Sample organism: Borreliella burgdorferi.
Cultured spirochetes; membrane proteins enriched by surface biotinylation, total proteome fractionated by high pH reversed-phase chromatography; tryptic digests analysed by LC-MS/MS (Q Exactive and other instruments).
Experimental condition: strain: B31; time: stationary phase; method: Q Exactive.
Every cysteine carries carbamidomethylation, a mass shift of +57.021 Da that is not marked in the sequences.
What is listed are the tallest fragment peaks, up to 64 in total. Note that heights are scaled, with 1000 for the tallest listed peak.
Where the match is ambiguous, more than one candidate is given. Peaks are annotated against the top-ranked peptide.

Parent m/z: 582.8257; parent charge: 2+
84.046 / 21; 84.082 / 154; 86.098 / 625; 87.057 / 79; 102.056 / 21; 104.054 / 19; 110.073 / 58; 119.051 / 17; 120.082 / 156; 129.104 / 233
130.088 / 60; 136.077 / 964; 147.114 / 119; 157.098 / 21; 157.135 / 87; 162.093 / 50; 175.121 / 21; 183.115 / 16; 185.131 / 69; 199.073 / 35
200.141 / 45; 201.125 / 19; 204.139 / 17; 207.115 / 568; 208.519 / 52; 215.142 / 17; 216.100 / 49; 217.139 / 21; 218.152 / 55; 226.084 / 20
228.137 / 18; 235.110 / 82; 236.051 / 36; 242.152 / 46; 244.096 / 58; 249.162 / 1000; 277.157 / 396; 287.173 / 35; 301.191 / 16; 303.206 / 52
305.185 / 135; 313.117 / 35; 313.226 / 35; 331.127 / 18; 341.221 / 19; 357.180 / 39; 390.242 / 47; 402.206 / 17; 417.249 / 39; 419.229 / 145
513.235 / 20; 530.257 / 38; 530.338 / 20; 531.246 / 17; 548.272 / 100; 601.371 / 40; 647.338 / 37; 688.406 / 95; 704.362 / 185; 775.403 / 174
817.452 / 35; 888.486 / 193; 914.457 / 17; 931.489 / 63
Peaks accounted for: no ion series assigned
Proposed peptide: unknown